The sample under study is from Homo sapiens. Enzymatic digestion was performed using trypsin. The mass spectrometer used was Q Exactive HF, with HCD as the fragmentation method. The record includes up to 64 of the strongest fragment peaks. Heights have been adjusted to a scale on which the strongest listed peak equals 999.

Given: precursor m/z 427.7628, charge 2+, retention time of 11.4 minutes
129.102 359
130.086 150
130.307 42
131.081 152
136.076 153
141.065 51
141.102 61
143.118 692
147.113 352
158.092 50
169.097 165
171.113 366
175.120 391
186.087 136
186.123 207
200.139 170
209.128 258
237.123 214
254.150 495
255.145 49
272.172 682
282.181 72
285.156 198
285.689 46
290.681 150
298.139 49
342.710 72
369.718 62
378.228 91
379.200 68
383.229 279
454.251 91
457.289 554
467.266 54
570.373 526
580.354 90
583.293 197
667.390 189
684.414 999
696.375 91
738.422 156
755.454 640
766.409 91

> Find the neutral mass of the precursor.
The expression (m/z − 1.00728) × 2 evaluates to 853.511 Da.

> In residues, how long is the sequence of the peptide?
Length: 7 residues.

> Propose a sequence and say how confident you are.
VANLK[+57.0215]PR (confidence 90%)

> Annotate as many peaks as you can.
y5+ 684.414, a2+ 143.118, y2+ 272.172, y6+ 755.454, y3+ 457.289, y4+ 570.373, y1+ 175.120, b2+ 171.113, b3+ 285.156, y5-NH3+ 667.390, y6-NH3+ 738.422, int(AN) 186.087, y6++ 378.228, y5++ 342.710, y6-NH3++ 369.718, y1-NH3+ 158.092, y2-NH3+ 255.145, y4++ 285.689

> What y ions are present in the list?
y1, y2, y3, y4, y5 and y6.

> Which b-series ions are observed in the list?
b2 and b3.

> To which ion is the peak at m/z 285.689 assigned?
Ion y4++ is the peak at m/z 285.689: the last 4 residues (LKPR), charge 2+.